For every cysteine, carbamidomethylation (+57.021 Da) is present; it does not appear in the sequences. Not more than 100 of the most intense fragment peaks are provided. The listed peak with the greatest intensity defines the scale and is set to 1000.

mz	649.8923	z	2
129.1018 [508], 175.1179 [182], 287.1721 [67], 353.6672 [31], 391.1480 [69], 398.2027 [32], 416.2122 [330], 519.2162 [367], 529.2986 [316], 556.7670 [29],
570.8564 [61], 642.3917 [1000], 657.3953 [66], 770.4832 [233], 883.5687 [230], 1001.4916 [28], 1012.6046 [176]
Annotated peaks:
175.1179,y1
287.1721,b3
398.2027,b4-H2O
416.2122,b4
529.2986,b5
570.8564,y10^2
642.3917,y6
657.3953,b6
770.4832,y7
883.5687,y8
1012.6046,y9
Peptide: TGKELKPGTVLR, probability 0.35; TGKELKPGTVIR, probability 0.30; TGKEIKPGTVLR, probability 0.30

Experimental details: The sample was obtained from Pseudomonas putida KT2440. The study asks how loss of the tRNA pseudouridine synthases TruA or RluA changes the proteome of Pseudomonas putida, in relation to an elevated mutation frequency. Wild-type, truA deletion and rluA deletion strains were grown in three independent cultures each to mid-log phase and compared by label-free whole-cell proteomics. Experimental condition: strain: PaW85 (KT2440 isogenic); material: whole cells; genotype: wild type; medium: M9 glucose + casamino acids; time: mid-log phase. Protease: trypsin. Analysis was carried out on LTQ Orbitrap XL.